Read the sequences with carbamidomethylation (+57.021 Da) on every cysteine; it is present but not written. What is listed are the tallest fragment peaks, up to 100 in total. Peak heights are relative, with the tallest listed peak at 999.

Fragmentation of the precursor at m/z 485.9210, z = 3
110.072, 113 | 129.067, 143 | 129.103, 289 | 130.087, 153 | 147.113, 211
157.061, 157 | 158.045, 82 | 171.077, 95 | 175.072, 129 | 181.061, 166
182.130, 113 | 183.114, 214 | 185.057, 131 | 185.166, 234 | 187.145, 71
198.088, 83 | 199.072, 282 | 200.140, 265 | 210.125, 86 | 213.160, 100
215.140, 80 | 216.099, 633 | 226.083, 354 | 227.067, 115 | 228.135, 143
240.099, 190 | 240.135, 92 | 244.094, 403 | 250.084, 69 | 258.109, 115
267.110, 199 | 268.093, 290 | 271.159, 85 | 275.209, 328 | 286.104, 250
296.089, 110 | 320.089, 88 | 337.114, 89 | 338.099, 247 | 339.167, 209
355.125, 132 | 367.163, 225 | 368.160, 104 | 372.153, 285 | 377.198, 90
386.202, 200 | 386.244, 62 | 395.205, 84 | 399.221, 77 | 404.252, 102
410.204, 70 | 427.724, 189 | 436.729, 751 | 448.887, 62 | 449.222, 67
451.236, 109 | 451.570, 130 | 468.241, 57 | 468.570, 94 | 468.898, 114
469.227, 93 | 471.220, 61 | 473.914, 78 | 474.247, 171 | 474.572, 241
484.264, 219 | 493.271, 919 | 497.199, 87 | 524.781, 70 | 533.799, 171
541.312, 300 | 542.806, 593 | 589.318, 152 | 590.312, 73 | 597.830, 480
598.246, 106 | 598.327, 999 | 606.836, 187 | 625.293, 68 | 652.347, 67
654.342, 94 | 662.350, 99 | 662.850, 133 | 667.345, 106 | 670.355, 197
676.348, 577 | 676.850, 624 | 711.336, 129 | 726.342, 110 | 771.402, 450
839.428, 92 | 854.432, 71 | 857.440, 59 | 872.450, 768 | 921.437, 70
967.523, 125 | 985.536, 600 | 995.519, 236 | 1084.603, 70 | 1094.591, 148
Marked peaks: 147.113 -> y1 +K; 275.209 -> y2 +K; 404.252 -> y3 +E; 541.312 -> y4 +H; 271.159 -> y4++; 670.355 -> y5 +E; 771.402 -> y6 +T; 386.202 -> y6++; 872.450 -> y7 +T; 436.729 -> y7++; 985.536 -> y8 +L; 493.271 -> y8++; 1084.603 -> y9 +V; 542.806 -> y9++; 606.836 -> y10++ +Q; 244.094 -> b2 +NE; 372.153 -> b3 +Q; 471.220 -> b4 +V; 129.103 -> y1-H2O; 130.087 -> y1-NH3; 386.244 -> y3-H2O; 652.347 -> y5-H2O; 377.198 -> y6-H2O++; 854.432 -> y7-H2O; 427.724 -> y7-H2O++; 967.523 -> y8-H2O; 484.264 -> y8-H2O++; 533.799 -> y9-H2O++; 597.830 -> y10-H2O++; 598.327 -> y10-NH3++; 662.350 -> y11-H2O++; 226.083 -> b2-H2O; 227.067 -> b2-NH3; 355.125 -> b3-NH3; 667.345 -> b6-H2O; 216.099 -> a2; 185.166 -> int VL-CO; 187.145 -> int LT-CO; 200.140 -> int QV-CO; 213.160 -> int VL; 215.140 -> int LT; 228.135 -> int QV; 240.099 -> int EQ-H2O; 258.109 -> int EQ; 267.110 -> int EH; 368.160 -> int TEH; 395.205 -> int HEK; 497.199 -> int TEHE; 110.072 -> H immonium; 662.850 -> y11-H2O++ 13C
Best candidate: NEQVLTTEHEKK (99%)
Mods: none
Calculated mass: 1454.7365 Da
Mass error: +3.2 ppm
Share of listed intensity explained: 64%
Bond coverage: 10 of 11
Taxon: Homo sapiens
Neutral mass: 1454.741 Da

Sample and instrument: Taxon: Homo sapiens. Fragmentation technique: HCD.